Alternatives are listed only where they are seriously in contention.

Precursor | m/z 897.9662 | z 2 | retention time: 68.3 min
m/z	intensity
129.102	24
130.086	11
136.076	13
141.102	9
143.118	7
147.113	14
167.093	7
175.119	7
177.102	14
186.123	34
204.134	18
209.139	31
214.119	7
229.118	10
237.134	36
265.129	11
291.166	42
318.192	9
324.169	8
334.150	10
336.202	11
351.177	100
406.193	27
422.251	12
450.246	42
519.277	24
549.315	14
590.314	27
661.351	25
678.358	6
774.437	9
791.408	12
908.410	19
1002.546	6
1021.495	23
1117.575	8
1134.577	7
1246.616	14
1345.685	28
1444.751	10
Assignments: 351.177 is b3, 291.166 is y3, 450.246 is b4, 237.134 is int(VH), 186.123 is a2, 209.139 is int(VH-28), 1345.685 is y13, 590.314 is y6, 406.193 is y4, 661.351 is y7, 129.102 is y1-18, 519.277 is y5, 1021.495 is b9, 908.410 is b8, 204.134 is y2, 549.315 is b5, 147.113 is y1, 1246.616 is y12, 422.251 is a4, 791.408 is y15(2+), 336.202 is int(VHV), 130.086 is y1-17, 1444.751 is y14, 229.118 is int(VE), 774.437 is y8, 1117.575 is y11, 1134.577 is b10, 214.119 is b2, 678.358 is b6, 1002.546 is y10
Interpretation: [Carbamidomethyl]-GVHVVEDDLLAALDSGK
Estimated probability: 75%

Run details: organism=Escherichia coli. Enzymatic digestion was performed using trypsin. Instrument = Q Exactive; fragmentation = HCD.